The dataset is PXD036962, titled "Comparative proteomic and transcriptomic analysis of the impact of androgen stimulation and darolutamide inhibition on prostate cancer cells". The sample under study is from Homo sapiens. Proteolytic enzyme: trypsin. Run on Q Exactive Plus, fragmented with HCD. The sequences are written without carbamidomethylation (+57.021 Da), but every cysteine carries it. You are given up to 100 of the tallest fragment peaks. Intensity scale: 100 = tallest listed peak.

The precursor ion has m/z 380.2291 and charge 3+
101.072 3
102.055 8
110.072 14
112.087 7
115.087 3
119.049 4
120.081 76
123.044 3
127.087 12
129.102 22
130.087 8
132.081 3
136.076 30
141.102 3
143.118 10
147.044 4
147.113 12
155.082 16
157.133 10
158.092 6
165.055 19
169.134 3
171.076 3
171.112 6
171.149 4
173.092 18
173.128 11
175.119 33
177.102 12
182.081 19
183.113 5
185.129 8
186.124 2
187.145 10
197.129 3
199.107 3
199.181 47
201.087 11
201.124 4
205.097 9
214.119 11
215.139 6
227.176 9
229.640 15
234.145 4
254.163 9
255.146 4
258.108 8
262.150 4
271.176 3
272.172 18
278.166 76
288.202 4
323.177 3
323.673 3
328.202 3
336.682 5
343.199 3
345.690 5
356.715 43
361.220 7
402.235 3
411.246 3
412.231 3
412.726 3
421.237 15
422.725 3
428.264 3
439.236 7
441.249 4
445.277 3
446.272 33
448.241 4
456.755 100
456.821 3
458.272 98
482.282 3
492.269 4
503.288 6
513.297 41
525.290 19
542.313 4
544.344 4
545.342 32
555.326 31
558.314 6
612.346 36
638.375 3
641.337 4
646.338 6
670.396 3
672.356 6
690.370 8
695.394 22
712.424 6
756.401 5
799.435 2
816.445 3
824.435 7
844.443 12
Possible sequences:
1. LLAEGINRPR | 99%
Modifications: none
Formula: C49H87N17O14
Monoisotopic mass: 1137.6618 Da
Precursor mass error: +3.2 ppm
Matched intensity: 33%
Backbone bonds with an ion: 8 of 9
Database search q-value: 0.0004
Observed mass: 1137.665 Da
Residues whose order the peaks leave open: N7-R8
Ion assignments: y8^2+ at 456.76, a2 at 199.18, y6^2+ at 356.72, y9^2+ at 513.30, y1 at 175.12, y6-NH3 at 695.39, y4-NH3 at 525.29, y2 at 272.17, y7^2+ at 421.24, b2 at 227.18, y2-H2O at 254.16, int AEG at 258.11, immonium E at 102.06, immonium R-NH3 at 112.09, y7-NH3 at 824.44, y6 at 712.42, y1-NH3 at 158.09, y8-NH3^2+ at 448.24, y4 at 542.31, y2-NH3 at 255.15, y7-H2O^2+ at 412.23, y3-NH3 at 411.25, y5^2+ at 328.20, y5-NH3 at 638.38, y7-NH3^2+ at 412.73